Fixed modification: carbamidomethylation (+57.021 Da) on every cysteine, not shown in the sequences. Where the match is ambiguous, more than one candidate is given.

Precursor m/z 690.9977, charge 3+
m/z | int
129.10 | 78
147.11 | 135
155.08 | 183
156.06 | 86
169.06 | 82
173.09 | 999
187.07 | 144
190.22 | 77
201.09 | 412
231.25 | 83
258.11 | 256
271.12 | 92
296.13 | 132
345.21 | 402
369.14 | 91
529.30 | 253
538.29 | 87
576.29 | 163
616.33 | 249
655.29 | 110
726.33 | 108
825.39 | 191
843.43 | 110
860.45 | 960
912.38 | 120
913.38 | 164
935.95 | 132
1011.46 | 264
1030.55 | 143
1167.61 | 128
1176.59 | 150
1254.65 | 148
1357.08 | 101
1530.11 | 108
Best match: AEGEAMDLSHAVPFSPSPTK, 99%
Theoretical neutral mass: 2069.9728 Da
Error: -0.7 ppm
Intensity explained: 70%
Bond coverage: 10 of 19
Neutral mass: 2069.971 Da
Order taken from the database: A1-E2, E4-L8, A11-V12, P13-F14, P16-S17, P18-T19
Annotated peaks: 129.10 = y1-18, 147.11 = y1, 169.06 = EG-18 internal, 173.09 = a2, 187.07 = EG internal, 201.09 = b2, 258.11 = b3, 296.13 = SHA internal, 345.21 = y3, 369.14 = b4-18, 529.30 = y5, 616.33 = y6, 843.43 = y8-17, 860.45 = y8, 935.95 = y18^2, 1030.55 = y10, 1167.61 = y11, 1254.65 = y12

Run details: The proteins underwent trypsin digestion. Spectra from Q Exactive HF, fragmentation method HCD.